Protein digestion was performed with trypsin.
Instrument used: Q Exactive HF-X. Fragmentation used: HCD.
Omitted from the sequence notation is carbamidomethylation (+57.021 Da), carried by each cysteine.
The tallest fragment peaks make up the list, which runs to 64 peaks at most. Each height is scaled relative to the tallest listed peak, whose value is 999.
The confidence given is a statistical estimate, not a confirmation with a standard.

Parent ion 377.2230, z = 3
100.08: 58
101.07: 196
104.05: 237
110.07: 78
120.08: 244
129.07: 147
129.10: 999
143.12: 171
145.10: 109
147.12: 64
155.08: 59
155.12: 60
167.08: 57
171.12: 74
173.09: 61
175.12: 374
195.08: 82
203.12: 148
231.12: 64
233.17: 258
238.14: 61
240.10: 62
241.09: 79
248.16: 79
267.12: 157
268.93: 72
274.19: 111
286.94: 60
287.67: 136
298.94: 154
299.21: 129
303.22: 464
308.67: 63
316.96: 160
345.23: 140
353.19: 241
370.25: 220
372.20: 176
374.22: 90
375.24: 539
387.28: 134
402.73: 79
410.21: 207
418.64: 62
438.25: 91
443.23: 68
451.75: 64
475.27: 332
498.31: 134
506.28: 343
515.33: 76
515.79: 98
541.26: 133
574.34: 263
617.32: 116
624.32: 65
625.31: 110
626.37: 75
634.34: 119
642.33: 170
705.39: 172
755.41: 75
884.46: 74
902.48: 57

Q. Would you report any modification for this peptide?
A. No, none to report.

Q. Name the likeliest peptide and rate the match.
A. VKFIQEHTK
Match probability: 99%

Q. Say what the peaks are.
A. y1 +K = 147.12 | y2 +T = 248.16 | y5 +QEH = 642.33 | y6 +I = 755.41 | y7 +F = 902.48 | y7^2 = 451.75 | y8^2 +K = 515.79 | b3 +VKF = 375.24 | y1-H2O = 129.10 | y5-H2O = 624.32 | y5-NH3 = 625.31 | y7-NH3^2 = 443.23 | Imm-Q = 101.07 | Imm-H = 110.07 | Imm-F = 120.08
Likely also present: KAVAQQMTVR, 3+, precursor 377.89. Ions: y1 = 175.12 | y2 = 274.19 | b3 = 299.21 | b4 = 370.25 | b5 = 498.31 | y4 = 506.28 | b6 = 626.37 | y5 = 634.34